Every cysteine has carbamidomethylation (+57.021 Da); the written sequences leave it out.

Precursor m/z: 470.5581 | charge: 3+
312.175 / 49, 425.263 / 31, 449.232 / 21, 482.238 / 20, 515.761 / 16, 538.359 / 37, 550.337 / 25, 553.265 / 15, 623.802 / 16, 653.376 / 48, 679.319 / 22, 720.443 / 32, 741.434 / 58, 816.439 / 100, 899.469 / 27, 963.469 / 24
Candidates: {"VTDMM[Oxidation]YDLIHR": 0.98}
Modifications: oxidation on M5 | Monoisotopic mass: 1408.6479 Da | Precursor mass error: +3.2 ppm | Share of listed intensity explained: 55% | Backbone bonds with an ion: 5 of 10 | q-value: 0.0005
Ions assigned:
m/z 312.18: y2
m/z 425.26: y3
m/z 482.24: y7^2+
m/z 653.38: y5
m/z 816.44: y6
m/z 899.47: y7-CH4SO
m/z 963.47: y7

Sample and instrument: Organism(s): Arabidopsis thaliana. Sample details: strain: Col-0; time: 2.5 weeks growth; medium: soil, 16 hour photoperiod. Enzymatic digestion was performed using trypsin. The spectra were recorded on Q Exactive.